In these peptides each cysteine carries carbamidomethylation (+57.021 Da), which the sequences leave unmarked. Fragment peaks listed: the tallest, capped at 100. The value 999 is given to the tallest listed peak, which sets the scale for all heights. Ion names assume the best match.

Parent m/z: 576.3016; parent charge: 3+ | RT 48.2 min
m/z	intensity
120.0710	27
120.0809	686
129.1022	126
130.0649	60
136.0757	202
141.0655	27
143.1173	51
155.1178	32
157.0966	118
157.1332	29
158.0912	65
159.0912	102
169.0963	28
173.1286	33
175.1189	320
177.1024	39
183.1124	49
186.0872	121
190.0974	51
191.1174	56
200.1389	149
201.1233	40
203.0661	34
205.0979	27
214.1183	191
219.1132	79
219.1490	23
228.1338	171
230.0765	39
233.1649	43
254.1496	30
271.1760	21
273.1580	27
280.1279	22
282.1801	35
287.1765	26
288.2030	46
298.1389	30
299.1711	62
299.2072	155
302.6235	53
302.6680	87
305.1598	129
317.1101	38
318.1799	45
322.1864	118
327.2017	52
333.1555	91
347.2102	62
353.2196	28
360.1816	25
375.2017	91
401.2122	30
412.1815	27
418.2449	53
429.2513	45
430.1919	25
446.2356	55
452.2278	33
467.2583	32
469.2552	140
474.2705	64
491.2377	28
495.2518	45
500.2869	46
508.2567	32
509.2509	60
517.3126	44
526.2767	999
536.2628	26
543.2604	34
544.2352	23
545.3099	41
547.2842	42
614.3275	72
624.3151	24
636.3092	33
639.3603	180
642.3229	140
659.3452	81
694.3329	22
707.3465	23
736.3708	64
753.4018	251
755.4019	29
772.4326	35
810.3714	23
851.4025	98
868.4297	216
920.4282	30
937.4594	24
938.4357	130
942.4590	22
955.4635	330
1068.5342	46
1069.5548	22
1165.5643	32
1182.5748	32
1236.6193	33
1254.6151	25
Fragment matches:
- 175.12: y1 +R
- 322.19: y2 +F
- 469.26: y3 +F
- 526.28: y4 +G
- 639.36: y5 +L
- 753.40: y6 +N
- 868.43: y7 +D
- 955.46: y8 +S
- 157.10: b2 +VG
- 214.12: b3 +G
- 327.20: b4 +L
- 474.27: b5 +F
- 545.31: b6 +A
- 659.35: b7 +N
- 772.43: b8 +L
- 158.09: y1-NH3
- 305.16: y2-NH3
- 452.23: y3-NH3
- 509.25: y4-NH3
- 736.37: y6-NH3
- 851.40: y7-NH3
- 937.46: y8-H2O
- 938.44: y8-NH3
- 1165.56: y10-NH3
- 642.32: b7-NH3
- 755.40: b8-NH3
- 129.10: a2
- 299.21: a4
- 517.31: a6
- 173.13: int. LS-CO
- 177.10: int. GF-CO
- 183.11: int. LS-H2O
- 186.09: int. AN
- 191.12: int. FA-CO
- 200.14: int. NL-CO
- 201.12: int. LS
- 203.07: int. SD
- 205.10: int. GF
- 219.11: int. FA
- 228.13: int. NL
- 230.08: int. DN
- 299.17: int. ANL
- 317.11: int. SDN
- 318.18: int. GLF
- 333.16: int. FAN
- 375.20: int. GGLF
- 430.19: int. NLSD
- 446.24: int. LFAN
- 120.08: immonium F
Top candidate: VGGLFANLSDNLGFFR
ID confidence: confident
Mods: none; Formula: C80H119N21O22; Monoisotopic mass: 1725.8839 Da; Intensity explained: 75%; Backbone bonds with an ion: 14 of 15; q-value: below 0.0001; Source protein: GDP-L-fucose synthase (EmuJ_000476900, A0A068Y5G1); Position in protein: 88-103; Protein's organism: Echinococcus multilocularis

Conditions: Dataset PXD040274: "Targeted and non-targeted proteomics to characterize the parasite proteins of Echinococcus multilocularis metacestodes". The sample comes from Echinococcus multilocularis. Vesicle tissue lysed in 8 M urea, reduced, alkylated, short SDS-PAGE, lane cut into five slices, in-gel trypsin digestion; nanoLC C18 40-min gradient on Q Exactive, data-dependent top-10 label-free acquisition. The sample: material: metacestode vesicle tissue; method: nanoLC C18, Q Exactive, data-dependent label-free. Digestion enzyme: trypsin. Method used for fragmentation: HCD.